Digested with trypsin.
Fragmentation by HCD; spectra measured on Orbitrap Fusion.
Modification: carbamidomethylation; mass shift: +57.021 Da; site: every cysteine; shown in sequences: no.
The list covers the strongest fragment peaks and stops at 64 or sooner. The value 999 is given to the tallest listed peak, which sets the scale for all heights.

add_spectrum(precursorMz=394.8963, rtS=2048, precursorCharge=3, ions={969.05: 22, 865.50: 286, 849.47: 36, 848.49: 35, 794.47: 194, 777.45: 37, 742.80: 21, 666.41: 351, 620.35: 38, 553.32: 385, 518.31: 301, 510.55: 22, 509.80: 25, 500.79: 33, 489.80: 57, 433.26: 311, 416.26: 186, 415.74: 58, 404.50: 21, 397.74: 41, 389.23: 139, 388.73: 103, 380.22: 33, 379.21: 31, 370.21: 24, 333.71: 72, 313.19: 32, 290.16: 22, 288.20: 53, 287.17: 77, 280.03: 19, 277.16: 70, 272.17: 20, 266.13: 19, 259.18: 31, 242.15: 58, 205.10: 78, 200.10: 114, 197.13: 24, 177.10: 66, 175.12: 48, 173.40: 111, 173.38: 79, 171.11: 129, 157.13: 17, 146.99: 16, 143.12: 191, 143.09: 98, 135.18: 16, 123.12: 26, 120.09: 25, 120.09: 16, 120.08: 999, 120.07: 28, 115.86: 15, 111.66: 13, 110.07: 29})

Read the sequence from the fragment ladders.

Precursor record: m/z 394.8963 | charge 3+ | neutral mass 1181.667 Da.

y series, reading in from the C-terminus, initial value water plus a proton (19.018):
y1 175.12: +156.10 = R
y2 288.20: +113.08 = L/I
y3 416.26: +128.06 = Q
y4 553.32: +137.06 = H
y5 666.41: +113.09 = L/I
y6 794.47: +128.06 = Q
y7 865.50: +71.03 = A
Remaining mass between the last y ion and MH+: 317.17 = an open gap

What the steps support is <gap 317.17>AQLHQLR; they leave the rest open. Mass does not tell L from I, so L stands for either.

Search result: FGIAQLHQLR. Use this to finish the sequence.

- FGI: calculated 317.174, observed 317.17
Calculated mass 1181.667 Da; observed 1181.667 Da.

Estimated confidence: 99%
Identified fragments: 175.12 y1+; 288.20 y2+; 416.26 y3+; 553.32 y4+; 277.16 y4++; 666.41 y5+; 333.71 y5++; 794.47 y6+; 397.74 y6++; 865.50 y7+; 433.26 y7++; 489.80 y8++; 518.31 y9++; 205.10 b2+; 777.45 y6-NH3+; 509.80 y9-NH3++; 177.10 a2+; 143.12 int GI-CO; 171.11 int GI; 200.10 int AQ; 242.15 int QL; 266.13 int HQ; 313.19 int IAQ; 370.21 int GIAQ; 379.21 int QLH; 110.07 H immonium; 120.08 F immonium